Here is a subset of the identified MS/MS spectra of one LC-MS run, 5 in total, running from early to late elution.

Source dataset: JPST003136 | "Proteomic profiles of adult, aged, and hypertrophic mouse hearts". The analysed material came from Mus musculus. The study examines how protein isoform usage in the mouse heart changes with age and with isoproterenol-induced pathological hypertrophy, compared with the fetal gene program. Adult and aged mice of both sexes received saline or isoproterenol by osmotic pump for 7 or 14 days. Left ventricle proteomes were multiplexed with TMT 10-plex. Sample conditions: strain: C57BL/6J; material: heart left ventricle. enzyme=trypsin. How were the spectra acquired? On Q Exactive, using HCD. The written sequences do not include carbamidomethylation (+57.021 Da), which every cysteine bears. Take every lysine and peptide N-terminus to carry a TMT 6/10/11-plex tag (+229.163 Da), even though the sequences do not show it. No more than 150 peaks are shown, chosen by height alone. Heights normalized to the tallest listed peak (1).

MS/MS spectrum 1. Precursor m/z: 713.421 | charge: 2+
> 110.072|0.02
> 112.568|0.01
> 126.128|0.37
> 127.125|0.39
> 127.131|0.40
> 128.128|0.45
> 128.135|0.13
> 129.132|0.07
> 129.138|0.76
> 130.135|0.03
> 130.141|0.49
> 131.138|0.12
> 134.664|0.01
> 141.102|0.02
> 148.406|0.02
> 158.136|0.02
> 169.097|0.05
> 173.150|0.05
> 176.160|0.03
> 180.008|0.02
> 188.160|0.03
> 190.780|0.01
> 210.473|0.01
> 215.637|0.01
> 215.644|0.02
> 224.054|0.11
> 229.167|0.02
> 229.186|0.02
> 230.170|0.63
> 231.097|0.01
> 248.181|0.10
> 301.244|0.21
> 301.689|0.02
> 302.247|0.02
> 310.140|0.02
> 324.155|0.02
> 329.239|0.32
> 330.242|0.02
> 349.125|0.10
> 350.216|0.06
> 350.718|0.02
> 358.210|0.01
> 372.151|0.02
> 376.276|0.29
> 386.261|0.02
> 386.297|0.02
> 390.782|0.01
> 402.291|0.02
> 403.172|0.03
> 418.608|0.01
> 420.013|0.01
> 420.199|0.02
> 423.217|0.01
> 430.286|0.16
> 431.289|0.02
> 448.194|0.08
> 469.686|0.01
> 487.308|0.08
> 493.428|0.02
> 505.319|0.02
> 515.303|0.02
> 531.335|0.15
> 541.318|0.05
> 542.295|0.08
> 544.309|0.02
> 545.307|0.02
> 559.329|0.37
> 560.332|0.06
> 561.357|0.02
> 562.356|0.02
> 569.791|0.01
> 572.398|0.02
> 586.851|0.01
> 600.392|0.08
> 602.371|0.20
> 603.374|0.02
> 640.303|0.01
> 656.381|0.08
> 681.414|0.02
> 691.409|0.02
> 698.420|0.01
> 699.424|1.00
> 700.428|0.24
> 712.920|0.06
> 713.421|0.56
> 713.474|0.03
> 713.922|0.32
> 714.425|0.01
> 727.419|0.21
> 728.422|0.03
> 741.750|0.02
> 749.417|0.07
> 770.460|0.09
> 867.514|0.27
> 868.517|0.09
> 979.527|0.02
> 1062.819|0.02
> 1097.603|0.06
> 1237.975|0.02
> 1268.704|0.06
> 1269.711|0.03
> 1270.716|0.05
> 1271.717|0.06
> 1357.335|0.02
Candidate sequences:
  VTEPAPPEK, firm
Matched intensity: 84% | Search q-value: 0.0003
Fragment assignments: 699.424 y4, 129.138 tag reporter, 230.170 cleaved tag, 713.421 precursor++, 130.141 tag reporter, 128.128 tag reporter, 127.131 tag reporter, 127.125 tag reporter, 559.329 b3, 126.128 tag reporter, 329.239 b1, 713.922 precursor++ isotope, 376.276 y1, 867.514 y6, 700.428 y4 isotope, 727.419 b5, 301.244 a1, 602.371 y3, 430.286 b2, 531.335 a3, 128.135 tag reporter, 131.138 tag reporter, 868.517 y6 isotope, 770.460 y5, 656.381 b4, 487.308 y2-H2O, 129.132 tag reporter, 350.216 y4++, 560.332 b3 isotope, 1097.603 y8, 169.097 internal-PA, 541.318 b3-H2O, 728.422 b5 isotope, 130.135 tag reporter, 330.242 b1 isotope, 603.374 y3 isotope, 505.319 y2, 350.718 y4++ isotope, 302.247 a1 isotope, 141.102 internal-PA-CO, 979.527 y7-NH3, 431.289 b2 isotope, 402.291 a2, 324.155 internal-PPE, 681.414 y4-H2O, 231.097 internal-TE, 714.425 precursor++ 2nd isotope

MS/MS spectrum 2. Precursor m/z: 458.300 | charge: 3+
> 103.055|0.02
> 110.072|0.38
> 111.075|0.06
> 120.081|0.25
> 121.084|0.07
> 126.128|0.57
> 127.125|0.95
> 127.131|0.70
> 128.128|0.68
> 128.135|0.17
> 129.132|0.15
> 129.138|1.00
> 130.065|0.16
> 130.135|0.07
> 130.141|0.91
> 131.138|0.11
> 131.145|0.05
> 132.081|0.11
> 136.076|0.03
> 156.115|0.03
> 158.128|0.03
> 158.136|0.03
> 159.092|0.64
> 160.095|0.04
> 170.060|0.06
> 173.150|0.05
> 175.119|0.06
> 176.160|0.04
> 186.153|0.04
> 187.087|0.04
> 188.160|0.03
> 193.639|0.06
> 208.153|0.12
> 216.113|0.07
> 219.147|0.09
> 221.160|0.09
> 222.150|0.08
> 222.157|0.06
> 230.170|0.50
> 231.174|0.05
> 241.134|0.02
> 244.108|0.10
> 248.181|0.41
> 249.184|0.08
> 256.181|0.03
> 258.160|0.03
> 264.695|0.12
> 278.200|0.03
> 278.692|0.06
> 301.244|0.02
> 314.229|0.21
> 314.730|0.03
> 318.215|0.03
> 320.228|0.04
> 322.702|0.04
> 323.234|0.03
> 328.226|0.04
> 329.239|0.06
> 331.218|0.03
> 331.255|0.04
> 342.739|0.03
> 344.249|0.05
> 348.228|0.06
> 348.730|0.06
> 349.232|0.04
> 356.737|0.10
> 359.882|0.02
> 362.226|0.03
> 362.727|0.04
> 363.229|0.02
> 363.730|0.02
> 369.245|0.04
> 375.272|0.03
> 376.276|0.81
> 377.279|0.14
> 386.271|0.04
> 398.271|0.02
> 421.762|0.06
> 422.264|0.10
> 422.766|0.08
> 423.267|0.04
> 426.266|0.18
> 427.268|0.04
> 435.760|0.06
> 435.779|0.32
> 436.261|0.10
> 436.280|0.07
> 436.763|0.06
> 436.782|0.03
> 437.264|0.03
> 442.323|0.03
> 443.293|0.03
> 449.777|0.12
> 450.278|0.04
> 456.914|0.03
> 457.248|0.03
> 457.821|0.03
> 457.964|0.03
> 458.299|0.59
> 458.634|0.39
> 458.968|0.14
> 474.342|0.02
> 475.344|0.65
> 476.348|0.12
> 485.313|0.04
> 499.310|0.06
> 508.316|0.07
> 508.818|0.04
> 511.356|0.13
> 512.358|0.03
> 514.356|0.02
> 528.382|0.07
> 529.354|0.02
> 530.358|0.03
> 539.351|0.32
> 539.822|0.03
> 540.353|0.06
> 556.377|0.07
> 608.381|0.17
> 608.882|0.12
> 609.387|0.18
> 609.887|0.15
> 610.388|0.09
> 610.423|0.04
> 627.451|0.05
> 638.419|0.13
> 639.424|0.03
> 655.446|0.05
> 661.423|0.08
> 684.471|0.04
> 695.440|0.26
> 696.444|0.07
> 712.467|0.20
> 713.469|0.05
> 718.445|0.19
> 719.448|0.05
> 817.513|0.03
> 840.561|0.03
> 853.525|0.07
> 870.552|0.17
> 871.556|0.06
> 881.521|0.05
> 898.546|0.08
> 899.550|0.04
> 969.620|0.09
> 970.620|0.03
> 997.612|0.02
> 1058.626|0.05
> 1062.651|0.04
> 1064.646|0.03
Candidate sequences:
  RGLVGWVK, firm
Matched intensity: 68% | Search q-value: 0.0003
Fragment assignments: 129.138 tag reporter, 127.125 tag reporter, 130.141 tag reporter, 376.276 y1, 127.131 tag reporter, 128.128 tag reporter, 475.344 y2, 159.092 imm. W, 458.299 precursor+++, 126.128 tag reporter, 230.170 cleaved tag, 458.634 precursor+++ isotope, 539.351 b3-NH3, 695.440 b5-NH3, 712.467 b5, 718.445 y4, 426.266 b2-NH3, 128.135 tag reporter, 870.552 a6, 129.132 tag reporter, 458.968 precursor+++ 2nd isotope, 377.279 y1 isotope, 638.419 b4-NH3, 449.777 b6++, 476.348 y2 isotope, 131.138 tag reporter, 244.108 internal-GW, 356.737 b5++, 969.620 a7, 898.546 b6, 661.423 y3, 222.150 b2++, 528.382 a3, 130.135 tag reporter, 216.113 internal-GW-CO, 696.444 b5-NH3 isotope, 556.377 b3, 278.692 b3++, 871.556 a6 isotope, 540.353 b3-NH3 isotope, 193.639 b1++, 499.310 b7++, 719.448 y4 isotope, 655.446 b4, 231.174 cleaved tag isotope, 713.469 b5 isotope, 627.451 a4, 881.521 b6-NH3, 131.145 tag reporter, 160.095 imm. W isotope, 322.702 y3-NH3++, 386.271 b1, 899.550 b6 isotope, 427.268 b2-NH3 isotope, 328.226 b4++, 450.278 b6++ isotope, 684.471 a5, 970.620 a7 isotope, 817.513 y5, 639.424 b4-NH3 isotope, 331.218 y3++, 443.293 b2, 997.612 b7

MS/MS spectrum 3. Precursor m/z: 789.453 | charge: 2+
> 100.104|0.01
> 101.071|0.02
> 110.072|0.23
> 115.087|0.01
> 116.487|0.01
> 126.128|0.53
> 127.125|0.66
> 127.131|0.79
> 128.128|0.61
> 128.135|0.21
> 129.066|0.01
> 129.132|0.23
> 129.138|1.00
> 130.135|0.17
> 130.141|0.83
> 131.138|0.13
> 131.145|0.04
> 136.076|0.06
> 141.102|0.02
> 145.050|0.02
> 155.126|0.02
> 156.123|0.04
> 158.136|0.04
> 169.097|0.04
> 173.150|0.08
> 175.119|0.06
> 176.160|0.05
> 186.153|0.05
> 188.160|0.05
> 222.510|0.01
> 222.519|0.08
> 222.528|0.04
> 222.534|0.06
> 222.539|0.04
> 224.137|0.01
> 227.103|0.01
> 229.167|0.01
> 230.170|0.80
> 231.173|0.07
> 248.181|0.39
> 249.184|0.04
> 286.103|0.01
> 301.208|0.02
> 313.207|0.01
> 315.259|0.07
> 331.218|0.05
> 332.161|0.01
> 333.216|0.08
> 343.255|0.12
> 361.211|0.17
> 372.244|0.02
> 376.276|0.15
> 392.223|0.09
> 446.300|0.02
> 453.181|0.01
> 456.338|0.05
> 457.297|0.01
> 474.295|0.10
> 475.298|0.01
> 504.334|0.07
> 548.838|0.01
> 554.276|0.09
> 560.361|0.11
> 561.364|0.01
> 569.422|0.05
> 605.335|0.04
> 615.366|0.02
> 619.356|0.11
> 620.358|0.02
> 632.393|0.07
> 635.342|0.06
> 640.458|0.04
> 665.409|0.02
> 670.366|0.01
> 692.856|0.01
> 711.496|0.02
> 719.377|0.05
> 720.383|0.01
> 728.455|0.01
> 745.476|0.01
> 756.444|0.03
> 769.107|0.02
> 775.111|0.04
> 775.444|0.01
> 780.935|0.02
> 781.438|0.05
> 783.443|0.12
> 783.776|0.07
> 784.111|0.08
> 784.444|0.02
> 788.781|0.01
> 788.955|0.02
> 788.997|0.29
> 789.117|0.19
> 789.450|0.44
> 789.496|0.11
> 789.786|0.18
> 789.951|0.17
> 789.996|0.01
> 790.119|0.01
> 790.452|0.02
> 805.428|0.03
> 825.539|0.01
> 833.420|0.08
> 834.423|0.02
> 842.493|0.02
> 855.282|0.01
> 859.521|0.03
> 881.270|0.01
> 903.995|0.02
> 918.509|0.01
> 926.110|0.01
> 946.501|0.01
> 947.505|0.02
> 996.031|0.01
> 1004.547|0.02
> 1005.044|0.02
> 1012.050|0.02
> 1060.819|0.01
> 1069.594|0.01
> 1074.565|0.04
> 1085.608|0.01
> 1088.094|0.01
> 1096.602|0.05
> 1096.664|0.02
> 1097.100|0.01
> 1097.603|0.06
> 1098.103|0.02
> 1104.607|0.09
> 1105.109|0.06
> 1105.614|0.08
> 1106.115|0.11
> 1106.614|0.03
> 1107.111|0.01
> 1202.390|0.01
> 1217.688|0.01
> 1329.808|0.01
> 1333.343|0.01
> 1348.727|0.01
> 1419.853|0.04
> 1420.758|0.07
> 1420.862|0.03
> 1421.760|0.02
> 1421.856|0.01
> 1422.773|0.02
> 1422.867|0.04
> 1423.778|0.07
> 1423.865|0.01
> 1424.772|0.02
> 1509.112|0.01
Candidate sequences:
  MIMNNIQQK, firm
Matched intensity: 63% | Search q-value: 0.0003
Fragment assignments: 129.138 tag reporter, 130.141 tag reporter, 230.170 cleaved tag, 127.131 tag reporter, 127.125 tag reporter, 128.128 tag reporter, 126.128 tag reporter, 789.450 precursor++, 129.132 tag reporter, 128.135 tag reporter, 130.135 tag reporter, 361.211 b1, 789.951 precursor++ isotope, 376.276 y1, 131.138 tag reporter, 474.295 b2, 1104.607 y7, 833.420 b5, 1105.614 y7 isotope, 333.216 a1, 504.334 y2, 632.393 y3, 231.173 cleaved tag isotope, 719.377 b4, 605.335 b3, 131.145 tag reporter, 1074.565 b7, 1106.614 y7 2nd isotope, 859.521 y5, 805.428 a5, 790.452 precursor++ 2nd isotope, 101.071 imm. Q, 780.935 precursor-NH3++, 446.300 a2, 615.366 y3-NH3, 834.423 b5 isotope, 842.493 y5-NH3, 720.383 b4 isotope, 745.476 y4, 918.509 a6, 475.298 b2 isotope, 1217.688 y8, 728.455 y4-NH3, 946.501 b6

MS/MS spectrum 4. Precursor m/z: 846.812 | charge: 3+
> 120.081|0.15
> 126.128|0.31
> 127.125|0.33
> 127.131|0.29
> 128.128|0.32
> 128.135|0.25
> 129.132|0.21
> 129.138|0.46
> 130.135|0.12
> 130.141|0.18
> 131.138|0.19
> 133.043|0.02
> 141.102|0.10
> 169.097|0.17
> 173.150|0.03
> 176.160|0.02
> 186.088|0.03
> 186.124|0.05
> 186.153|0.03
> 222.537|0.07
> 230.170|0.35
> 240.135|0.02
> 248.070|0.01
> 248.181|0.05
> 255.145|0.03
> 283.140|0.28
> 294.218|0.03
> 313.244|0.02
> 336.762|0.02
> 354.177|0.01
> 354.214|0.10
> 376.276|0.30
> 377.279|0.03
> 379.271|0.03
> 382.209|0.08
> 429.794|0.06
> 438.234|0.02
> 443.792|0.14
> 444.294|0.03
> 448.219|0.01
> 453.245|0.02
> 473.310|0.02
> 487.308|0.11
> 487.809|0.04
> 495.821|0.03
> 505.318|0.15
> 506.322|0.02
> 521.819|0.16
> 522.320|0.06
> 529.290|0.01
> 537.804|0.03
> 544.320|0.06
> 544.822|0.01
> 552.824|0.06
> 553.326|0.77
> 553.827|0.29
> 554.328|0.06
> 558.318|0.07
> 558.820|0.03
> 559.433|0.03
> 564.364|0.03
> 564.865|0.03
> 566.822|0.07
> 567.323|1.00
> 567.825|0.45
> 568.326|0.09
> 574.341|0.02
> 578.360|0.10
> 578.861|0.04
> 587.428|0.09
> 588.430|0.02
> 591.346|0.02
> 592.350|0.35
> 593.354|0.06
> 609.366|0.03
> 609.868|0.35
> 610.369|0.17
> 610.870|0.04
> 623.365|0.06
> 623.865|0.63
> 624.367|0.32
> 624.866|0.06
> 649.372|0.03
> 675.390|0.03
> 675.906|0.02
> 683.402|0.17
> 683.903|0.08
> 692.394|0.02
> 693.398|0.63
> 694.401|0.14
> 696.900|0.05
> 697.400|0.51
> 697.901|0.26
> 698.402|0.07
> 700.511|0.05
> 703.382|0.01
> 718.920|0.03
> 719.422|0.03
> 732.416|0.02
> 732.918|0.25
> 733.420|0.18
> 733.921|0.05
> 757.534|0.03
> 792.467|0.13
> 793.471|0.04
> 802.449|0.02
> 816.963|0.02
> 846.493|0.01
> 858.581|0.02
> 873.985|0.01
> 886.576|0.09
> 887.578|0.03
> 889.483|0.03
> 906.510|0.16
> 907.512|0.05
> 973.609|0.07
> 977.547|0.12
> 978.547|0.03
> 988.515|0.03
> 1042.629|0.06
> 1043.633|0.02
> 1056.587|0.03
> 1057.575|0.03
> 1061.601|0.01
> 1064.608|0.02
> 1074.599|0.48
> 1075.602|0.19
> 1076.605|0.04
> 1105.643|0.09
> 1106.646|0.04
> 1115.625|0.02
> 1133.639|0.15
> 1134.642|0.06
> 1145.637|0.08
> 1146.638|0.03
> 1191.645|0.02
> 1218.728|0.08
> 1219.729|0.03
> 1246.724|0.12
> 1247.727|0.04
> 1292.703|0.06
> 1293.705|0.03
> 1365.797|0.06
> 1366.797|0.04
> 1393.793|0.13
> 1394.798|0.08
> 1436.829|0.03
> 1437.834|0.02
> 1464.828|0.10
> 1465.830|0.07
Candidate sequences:
  KLGESCIFAPANVTSEK, firm
Matched intensity: 78% | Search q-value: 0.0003
Fragment assignments: 567.323 b6++, 623.865 b7++, 693.398 y4, 697.400 b8++, 1074.599 y8, 129.138 tag reporter, 567.825 b6++ isotope, 230.170 cleaved tag, 592.350 y3, 127.125 tag reporter, 128.128 tag reporter, 624.367 b7++ isotope, 126.128 tag reporter, 376.276 y1, 127.131 tag reporter, 283.140 internal-PAN, 697.901 b8++ isotope, 732.918 b9++, 128.135 tag reporter, 129.132 tag reporter, 1075.602 y8 isotope, 131.138 tag reporter, 733.420 b9++ isotope, 130.141 tag reporter, 169.097 internal-AP, 906.510 y6, 1133.639 b6, 120.081 imm. F, 505.318 y2, 443.792 b4++, 694.401 y4 isotope, 792.467 y5, 1393.793 b8, 130.135 tag reporter, 977.547 y7, 1246.724 b7, 487.308 b5++, 141.102 internal-AP-CO, 1464.828 b9, 587.428 b1, 1105.643 a6, 886.576 b4, 568.326 b6++ 2nd isotope, 1218.728 a7, 1394.798 b8 isotope, 382.209 internal-PANV, 1145.637 y9, 973.609 b5, 698.402 b8++ 2nd isotope, 558.318 b6-H2O++, 1465.830 b9 isotope, 624.866 b7++ 2nd isotope, 1292.703 y10, 1134.642 b6 isotope, 1365.797 a8, 593.354 y3 isotope, 700.511 b2, 733.921 b9++ 2nd isotope, 907.512 y6 isotope, 1247.727 b7 isotope, 1076.605 y8 2nd isotope, 793.471 y5 isotope, 1366.797 a8 isotope, 1106.646 a6 isotope, 487.809 b5++ isotope, 1056.587 y8-H2O, 294.218 b1++, 377.279 y1 isotope, 1057.575 y8-NH3, 978.547 y7 isotope, 1293.705 y10 isotope, 675.390 y4-H2O, 1436.829 a9, 444.294 b4++ isotope, 1146.638 y9 isotope, 887.578 b4 isotope, 559.433 a1, 1219.729 a7 isotope, 558.820 b6-H2O++ isotope, 537.804 y8++, 889.483 y6-NH3, 379.271 b3++, 757.534 b3, 186.088 internal-AN, 816.963 b11++, 1437.834 a9 isotope, 133.043 imm. C(cam), 574.341 y3-H2O, 858.581 a4, 240.135 internal-APA, 506.322 y2 isotope, 1115.625 b6-H2O, 588.430 b1 isotope, 354.177 internal-APAN, 529.290 y8-NH3++, 873.985 b12++, 248.070 internal-SC

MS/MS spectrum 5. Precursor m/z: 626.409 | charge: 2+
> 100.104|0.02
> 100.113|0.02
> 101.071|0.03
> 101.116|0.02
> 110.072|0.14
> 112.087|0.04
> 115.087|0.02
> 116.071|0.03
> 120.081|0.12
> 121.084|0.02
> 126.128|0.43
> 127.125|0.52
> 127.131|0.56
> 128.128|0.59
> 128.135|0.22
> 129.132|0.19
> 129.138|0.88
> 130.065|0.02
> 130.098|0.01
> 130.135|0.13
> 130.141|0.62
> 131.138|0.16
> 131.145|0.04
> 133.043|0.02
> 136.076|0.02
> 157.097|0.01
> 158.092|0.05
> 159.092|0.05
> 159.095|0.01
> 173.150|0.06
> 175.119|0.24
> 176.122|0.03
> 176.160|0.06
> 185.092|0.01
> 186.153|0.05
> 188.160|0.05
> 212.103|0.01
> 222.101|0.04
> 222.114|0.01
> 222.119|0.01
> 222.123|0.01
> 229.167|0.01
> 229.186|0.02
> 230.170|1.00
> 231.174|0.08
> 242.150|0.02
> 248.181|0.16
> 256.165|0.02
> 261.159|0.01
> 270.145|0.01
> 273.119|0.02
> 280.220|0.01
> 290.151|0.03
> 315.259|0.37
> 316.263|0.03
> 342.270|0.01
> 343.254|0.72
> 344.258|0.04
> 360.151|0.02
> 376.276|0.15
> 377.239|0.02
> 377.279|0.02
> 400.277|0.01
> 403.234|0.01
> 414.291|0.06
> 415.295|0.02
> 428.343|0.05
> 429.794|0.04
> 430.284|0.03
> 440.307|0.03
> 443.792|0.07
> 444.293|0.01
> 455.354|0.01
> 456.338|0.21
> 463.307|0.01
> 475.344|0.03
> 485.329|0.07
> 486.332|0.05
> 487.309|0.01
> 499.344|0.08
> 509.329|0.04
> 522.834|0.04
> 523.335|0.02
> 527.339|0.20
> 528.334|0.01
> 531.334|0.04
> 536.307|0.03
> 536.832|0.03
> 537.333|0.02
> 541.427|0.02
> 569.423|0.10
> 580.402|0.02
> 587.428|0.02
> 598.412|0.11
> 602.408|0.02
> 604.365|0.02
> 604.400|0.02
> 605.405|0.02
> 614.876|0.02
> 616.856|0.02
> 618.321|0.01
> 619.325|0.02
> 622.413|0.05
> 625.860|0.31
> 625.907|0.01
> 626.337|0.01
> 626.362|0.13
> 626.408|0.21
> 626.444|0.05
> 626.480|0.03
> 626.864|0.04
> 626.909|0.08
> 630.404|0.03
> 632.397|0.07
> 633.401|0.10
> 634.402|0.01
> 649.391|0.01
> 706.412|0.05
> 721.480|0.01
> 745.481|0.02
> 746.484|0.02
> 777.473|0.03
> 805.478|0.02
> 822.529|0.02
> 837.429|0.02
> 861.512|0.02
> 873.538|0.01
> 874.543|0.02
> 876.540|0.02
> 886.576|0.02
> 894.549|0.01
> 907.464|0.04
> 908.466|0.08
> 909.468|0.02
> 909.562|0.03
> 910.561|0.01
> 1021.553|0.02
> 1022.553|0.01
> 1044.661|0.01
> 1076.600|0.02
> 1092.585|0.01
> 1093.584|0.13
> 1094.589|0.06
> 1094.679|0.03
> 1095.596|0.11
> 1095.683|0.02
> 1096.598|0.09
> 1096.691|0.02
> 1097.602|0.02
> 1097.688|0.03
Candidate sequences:
  LSTVFVK, firm
Matched intensity: 61% | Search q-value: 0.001
Fragment assignments: 230.170 cleaved tag, 129.138 tag reporter, 343.254 b1, 130.141 tag reporter, 128.128 tag reporter, 127.131 tag reporter, 127.125 tag reporter, 126.128 tag reporter, 315.259 a1, 128.135 tag reporter, 626.408 precursor++, 129.132 tag reporter, 131.138 tag reporter, 376.276 y1, 130.135 tag reporter, 120.081 imm. F, 231.174 cleaved tag isotope, 622.413 y3, 344.258 b1 isotope, 531.334 b3, 131.145 tag reporter, 475.344 y2, 316.263 a1 isotope, 630.404 b4, 777.473 b5, 909.562 y6, 430.284 b2, 121.084 imm. F isotope, 604.400 y3-H2O, 602.408 a4, 377.279 y1 isotope, 822.529 y5, 876.540 b6, 721.480 y4, 910.561 y6 isotope
Likely co-fragmented peptide: IAAFLQSDR [z=2] - 175.119 y1, 414.291 b2, 485.329 b3, 618.321 y5, 632.397 b4, 745.481 b5, 873.538 b6, 907.464 y8